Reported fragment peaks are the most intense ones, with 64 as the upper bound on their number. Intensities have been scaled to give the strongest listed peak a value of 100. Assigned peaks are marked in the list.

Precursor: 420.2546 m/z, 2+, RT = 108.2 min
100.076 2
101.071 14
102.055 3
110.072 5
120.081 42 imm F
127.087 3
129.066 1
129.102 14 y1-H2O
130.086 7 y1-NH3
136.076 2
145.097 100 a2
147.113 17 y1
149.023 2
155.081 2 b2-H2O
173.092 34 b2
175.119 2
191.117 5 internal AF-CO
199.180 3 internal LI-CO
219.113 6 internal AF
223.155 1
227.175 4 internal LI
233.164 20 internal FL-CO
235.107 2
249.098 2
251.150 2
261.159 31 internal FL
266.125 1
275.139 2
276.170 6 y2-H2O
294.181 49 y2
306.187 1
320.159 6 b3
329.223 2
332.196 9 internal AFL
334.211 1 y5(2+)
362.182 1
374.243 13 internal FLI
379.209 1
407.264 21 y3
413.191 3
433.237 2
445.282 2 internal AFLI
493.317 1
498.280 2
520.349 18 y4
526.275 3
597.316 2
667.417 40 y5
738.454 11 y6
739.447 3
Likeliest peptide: TAFLIFK
Confidence: near certain
Lower-ranked matches: none
Theoretical neutral mass: 838.4953 Da | Precursor error: -0.7 ppm | Share of listed intensity explained: 88% | Cleavages seen: 6 of 6 | From protein: Two pore calcium channel protein 1 (Tpcn1, Q9EQJ0) | Location: 427-433 | Measured neutral mass: 838.495 Da

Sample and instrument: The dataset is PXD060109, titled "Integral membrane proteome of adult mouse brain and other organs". Sample: Mus musculus. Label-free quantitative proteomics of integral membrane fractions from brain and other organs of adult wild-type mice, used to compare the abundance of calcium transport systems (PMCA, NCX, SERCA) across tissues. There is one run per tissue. Conditions of this sample: genotype: wild type; material: kidney; extract: integral membrane fraction (carbonate-extracted); time: adult. The enzyme used for digestion was trypsin.